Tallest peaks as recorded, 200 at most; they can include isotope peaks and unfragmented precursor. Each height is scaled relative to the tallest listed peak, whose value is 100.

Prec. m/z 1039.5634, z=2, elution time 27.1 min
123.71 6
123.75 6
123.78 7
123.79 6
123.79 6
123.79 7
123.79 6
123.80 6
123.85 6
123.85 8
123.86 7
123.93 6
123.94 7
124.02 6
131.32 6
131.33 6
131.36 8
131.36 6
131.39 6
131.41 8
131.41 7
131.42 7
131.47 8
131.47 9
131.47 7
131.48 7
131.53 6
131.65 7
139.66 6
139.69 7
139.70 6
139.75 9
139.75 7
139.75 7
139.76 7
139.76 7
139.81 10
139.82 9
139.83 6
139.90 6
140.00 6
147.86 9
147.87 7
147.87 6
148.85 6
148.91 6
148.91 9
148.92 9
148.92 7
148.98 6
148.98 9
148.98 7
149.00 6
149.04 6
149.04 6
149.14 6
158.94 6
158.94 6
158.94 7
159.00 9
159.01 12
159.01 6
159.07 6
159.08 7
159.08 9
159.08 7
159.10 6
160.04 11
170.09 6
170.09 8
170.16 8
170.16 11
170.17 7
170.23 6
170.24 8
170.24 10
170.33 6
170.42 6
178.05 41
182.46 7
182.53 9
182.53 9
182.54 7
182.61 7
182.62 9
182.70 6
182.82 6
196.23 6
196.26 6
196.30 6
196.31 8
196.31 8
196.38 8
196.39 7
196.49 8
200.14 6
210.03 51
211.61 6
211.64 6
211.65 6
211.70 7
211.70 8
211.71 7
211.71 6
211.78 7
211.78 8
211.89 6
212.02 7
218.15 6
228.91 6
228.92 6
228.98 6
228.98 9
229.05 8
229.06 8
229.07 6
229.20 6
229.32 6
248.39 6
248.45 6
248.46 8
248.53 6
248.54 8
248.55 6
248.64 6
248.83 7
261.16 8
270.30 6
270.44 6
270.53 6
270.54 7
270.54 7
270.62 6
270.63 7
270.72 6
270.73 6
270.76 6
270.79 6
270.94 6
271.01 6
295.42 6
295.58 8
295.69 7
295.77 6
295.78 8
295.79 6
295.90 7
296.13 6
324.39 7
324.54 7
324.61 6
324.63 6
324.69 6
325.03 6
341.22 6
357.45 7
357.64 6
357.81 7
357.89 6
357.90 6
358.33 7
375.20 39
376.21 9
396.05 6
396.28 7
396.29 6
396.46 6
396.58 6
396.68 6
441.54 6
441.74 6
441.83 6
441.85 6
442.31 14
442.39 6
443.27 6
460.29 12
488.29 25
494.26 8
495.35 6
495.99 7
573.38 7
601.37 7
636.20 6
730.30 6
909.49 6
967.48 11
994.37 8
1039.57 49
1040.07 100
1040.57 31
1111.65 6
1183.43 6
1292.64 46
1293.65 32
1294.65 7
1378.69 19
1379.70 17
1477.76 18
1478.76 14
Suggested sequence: IFNLLGKPIDTKEDFEAK, 0.90
Modified residues: none | Formula: C96H152N22O29 | Mass error: +1.3 ppm | Intensity explained: 25% | Bonds covered: 8 of 17 | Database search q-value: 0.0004
Peak annotations: y2 (218.15), y4 (494.26), y8 (967.48), y11 (1292.64), y13 (1477.76), y16 2+ (909.49), b2 (261.16), b3 (375.20), b4 (488.29), b5 (601.37), b10 (1111.65), y2-H2O (200.14), a4 (460.29), a5 (573.38), prec 2+ (1039.57), b3 isotope (376.21), prec 2+ isotope (1040.07), prec 2+ 2nd isotope (1040.57), y11 isotope (1293.65), y11 2nd isotope (1294.65), y13 isotope (1478.76)

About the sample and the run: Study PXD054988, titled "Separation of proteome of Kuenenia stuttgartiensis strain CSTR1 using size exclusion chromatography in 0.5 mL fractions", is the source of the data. organism=Candidatus Kuenenia stuttgartensis. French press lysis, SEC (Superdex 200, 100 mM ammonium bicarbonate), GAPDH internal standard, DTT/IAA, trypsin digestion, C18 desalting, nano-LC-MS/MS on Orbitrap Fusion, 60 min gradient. Conditions of this sample: run type: fraction series; strain: CSTR1; material: cell extract; extract: size exclusion fraction F18 (0.5 mL); fraction: F18. enzyme=trypsin. The mass spectrometer used was Orbitrap Fusion, with HCD as the fragmentation method.